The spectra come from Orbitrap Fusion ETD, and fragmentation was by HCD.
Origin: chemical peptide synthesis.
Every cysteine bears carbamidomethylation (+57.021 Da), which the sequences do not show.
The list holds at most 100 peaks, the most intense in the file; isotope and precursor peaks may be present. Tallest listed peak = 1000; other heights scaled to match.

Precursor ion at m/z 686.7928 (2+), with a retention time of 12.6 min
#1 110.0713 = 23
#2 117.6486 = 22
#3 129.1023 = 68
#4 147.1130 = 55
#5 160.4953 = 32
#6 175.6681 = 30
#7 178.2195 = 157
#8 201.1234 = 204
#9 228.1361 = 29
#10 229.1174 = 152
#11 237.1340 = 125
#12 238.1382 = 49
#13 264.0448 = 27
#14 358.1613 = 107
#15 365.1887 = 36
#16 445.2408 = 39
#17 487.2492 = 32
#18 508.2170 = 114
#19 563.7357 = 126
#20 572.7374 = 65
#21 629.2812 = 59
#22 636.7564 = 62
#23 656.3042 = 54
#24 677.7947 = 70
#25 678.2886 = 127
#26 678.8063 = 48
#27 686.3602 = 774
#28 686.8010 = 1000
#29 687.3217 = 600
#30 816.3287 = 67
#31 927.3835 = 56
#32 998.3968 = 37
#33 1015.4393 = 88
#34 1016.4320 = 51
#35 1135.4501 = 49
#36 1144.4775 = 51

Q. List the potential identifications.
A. DLEAQCHDQEK (confidence 99%)

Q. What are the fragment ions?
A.
  686.8010 precursor²⁺
  201.1234 a2
  229.1174 b2
  678.2886 precursor-NH3²⁺
  563.7357 y9-H2O²⁺
  508.2170 y8²⁺
  358.1613 b3
  1015.4393 y8
  677.7947 precursor-H2O²⁺
  129.1023 y1-H2O
  816.3287 y6
  572.7374 y9²⁺
  629.2812 y10²⁺
  147.1130 y1
  656.3042 y5
  1016.4320 y8 M+1
  1144.4775 y9
  998.3968 y8-NH3
  110.0713 imm(H)

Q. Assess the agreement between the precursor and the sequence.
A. Calculated m/z: 686.7935; error: -1.1 ppm.

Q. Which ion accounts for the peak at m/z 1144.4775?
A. For m/z 1144.4775, the assignment is y9: the last 9 residues (EAQCHDQEK), charge 1+.